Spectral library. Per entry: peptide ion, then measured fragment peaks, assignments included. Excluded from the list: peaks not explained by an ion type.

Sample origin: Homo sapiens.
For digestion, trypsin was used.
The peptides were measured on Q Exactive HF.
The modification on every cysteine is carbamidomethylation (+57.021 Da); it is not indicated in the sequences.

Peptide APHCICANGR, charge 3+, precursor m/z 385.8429
```
86.097;63% = immonium L/I
110.072;60% = immonium H
133.043;44% = immonium C(cam)
175.119;15% = y(1)+
232.140;13% = y(2)+
235.119;16% = int(PH)
306.158;10% = b(3)+
346.183;53% = y(3)+
417.220;100% = y(4)+
577.251;33% = y(5)+
579.267;11% = b(5)+
```
Confidence: very strong, 99%

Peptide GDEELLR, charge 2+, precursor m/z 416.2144
```
84.045;9% = immonium E-H2O
86.097;100% = immonium L/I
102.055;26% = immonium E
145.061;29% = a(2)+
173.055;42% = b(2)+
175.119;50% = y(1)+
288.202;33% = y(2)+
401.285;42% = y(3)+
530.329;43% = y(4)+
659.376;11% = y(5)+
```
Confidence: very strong, 98%

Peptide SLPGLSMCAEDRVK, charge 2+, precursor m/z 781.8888
```
129.102;98% = y(1)-H2O+
130.086;10% = y(1)-NH3+
147.112;26% = y(1)+
173.128;23% = a(2)+
201.124;7% = b(2)+
268.165;23% = int(LPG)
337.185;7% = b(4)-H2O+
355.198;8% = b(4)+
402.283;9% = y(3)+
646.353;16% = y(5)+
672.823;9% = y(12)-H2O++
681.828;100% = y(12)++
717.392;34% = y(6)+
877.419;13% = y(7)+
1008.458;15% = y(8)+
1095.490;25% = y(9)+
1265.596;8% = y(11)+
1362.660;17% = y(12)+
```
Confidence: very strong, 99%

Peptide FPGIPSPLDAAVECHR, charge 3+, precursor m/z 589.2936
```
175.119;41% = y(1)+
217.134;30% = a(2)+
268.166;21% = int(PGI)
298.176;30% = int(IPS)
302.148;38% = b(3)+
326.170;36% = int(PLD)
387.240;70% = a(4)+
415.234;32% = b(4)+
472.209;31% = y(3)+
510.259;20% = int(PSPLD)
584.282;67% = y(10)++
599.321;22% = b(6)+
601.251;100% = y(4)+
676.321;39% = y(12)++
700.319;97% = y(5)+
771.361;76% = y(6)+
842.388;67% = y(7)+
957.417;87% = y(8)+
1167.555;29% = y(10)+
```
Confidence: very strong, 99%